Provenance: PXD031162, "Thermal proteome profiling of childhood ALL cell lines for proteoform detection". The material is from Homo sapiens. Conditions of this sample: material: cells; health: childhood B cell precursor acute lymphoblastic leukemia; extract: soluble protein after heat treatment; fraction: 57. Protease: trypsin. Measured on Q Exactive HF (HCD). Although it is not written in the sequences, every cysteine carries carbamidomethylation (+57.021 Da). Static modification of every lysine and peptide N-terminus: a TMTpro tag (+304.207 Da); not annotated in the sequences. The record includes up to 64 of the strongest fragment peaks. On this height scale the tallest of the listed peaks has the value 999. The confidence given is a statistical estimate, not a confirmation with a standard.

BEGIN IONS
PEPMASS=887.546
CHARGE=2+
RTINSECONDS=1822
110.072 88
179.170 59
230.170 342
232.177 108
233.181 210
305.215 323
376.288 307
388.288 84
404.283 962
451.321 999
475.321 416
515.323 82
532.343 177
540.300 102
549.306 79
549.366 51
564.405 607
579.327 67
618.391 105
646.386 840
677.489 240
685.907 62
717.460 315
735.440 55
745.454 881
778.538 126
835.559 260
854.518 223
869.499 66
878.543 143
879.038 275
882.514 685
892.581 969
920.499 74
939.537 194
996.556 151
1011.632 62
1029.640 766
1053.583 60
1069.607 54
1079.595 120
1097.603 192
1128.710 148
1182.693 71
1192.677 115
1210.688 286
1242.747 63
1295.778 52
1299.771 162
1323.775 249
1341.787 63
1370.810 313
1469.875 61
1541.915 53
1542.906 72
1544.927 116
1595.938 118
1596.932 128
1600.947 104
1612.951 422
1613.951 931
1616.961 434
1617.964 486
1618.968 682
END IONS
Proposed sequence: VAGNVHGGTILK
Probability: 0.99
Other contenders: none found
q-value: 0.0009; From protein: Cytosolic acyl coenzyme A thioester hydrolase (ACOT7, O00154); Specificity: one end was not made by the enzyme; Stretches of unproven order: none
Fragment matches: 110.07 -> imm. H | 305.22 -> cleaved tag | 376.29 -> a1 | 404.28 -> b1 | 451.32 -> y1 | 475.32 -> b2 | 515.32 -> y7^2 | 532.34 -> b3 | 540.30 -> b9-H2O^2 | 549.31 -> b9^2 | 564.41 -> y2 | 618.39 -> a4 | 646.39 -> b4 | 677.49 -> y3 | 685.91 -> y11^2 | 717.46 -> a5 | 745.45 -> b5 | 778.54 -> y4 | 835.56 -> y5 | 854.52 -> a6 | 878.54 -> p-H2O^2 | 879.04 -> p-NH3^2 | 882.51 -> b6 | 892.58 -> y6 | 939.54 -> b7 | 996.56 -> b8 | 1011.63 -> y7-H2O | 1029.64 -> y7 | 1069.61 -> a9 | 1079.60 -> b9-H2O | 1097.60 -> b9 | 1128.71 -> y8 | 1182.69 -> a10 | 1192.68 -> b10-H2O | 1210.69 -> b10 | 1242.75 -> y9 | 1295.78 -> a11 | 1299.77 -> y10 | 1323.78 -> b11 | 1370.81 -> y11